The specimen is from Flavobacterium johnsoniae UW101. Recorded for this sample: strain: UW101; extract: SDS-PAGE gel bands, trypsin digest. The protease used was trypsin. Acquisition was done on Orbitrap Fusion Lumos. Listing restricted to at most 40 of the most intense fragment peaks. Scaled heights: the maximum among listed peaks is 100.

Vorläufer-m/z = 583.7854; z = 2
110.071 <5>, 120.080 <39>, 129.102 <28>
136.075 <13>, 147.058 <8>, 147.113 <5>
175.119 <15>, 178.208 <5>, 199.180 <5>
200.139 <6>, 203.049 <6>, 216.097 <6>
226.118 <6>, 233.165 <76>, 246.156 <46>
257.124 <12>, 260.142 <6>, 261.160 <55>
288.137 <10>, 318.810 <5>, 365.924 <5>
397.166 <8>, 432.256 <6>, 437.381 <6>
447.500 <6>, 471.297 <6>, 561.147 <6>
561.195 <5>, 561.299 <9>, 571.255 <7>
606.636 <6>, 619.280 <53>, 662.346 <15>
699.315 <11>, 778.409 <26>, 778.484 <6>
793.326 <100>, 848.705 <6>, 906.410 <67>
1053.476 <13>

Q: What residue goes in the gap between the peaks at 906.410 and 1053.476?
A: Difference 147.066, in line with phenylalanine (F) (residue mass 147.068).

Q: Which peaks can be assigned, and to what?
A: 120.080: Imm-F | 175.119: y1 | 233.165: a2 | 246.156: y2 | 260.142: int(LC(pam)-CO) | 261.160: b2 | 288.137: int(LC(pam)) | 397.166: y7 2+ | 619.280: y6 | 793.326: y7 | 906.410: y8 | 1053.476: y9

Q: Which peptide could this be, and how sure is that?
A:
#1 LFLC(pam)GSNDAR - probable